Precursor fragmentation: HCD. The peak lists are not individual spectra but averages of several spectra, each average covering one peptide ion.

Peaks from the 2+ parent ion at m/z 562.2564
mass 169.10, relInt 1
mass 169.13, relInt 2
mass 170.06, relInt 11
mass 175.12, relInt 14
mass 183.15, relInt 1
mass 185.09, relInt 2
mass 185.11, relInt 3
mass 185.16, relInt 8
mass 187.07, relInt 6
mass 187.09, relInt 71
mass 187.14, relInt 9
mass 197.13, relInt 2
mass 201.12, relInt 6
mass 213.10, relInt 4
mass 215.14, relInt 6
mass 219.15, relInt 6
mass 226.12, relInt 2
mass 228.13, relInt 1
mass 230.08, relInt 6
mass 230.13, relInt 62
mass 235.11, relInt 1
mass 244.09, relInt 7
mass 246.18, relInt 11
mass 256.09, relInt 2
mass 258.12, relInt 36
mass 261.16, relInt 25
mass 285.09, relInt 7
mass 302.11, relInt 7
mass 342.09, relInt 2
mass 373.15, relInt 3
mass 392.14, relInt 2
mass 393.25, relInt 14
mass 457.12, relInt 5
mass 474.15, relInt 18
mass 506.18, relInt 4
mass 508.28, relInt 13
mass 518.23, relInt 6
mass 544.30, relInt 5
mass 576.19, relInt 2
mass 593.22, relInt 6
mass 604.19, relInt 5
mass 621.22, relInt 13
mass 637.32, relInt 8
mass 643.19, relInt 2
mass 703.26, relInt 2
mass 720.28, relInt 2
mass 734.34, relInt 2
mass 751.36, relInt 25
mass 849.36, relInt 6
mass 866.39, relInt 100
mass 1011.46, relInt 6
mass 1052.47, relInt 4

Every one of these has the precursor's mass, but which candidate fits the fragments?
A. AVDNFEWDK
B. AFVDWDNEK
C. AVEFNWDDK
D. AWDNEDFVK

AWDNEDFVK, candidate D.

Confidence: 0.99
Interpreted peaks: y2 +VK at 246.18, y3 +F at 393.25, y4 +D at 508.28, y5 +E at 637.32, y6 +N at 751.36, y7 +D at 866.39, y8 +W at 1052.47, b2 +AW at 258.12, b3 +D at 373.15, y6-NH3 at 734.34, y7-NH3 at 849.36, y8-NH3(2+) at 518.23, a2 at 230.13, int DN at 230.08, int NE at 244.09, int WD at 302.11, int EDF at 392.14, int DNED at 474.15, int NEDF at 506.18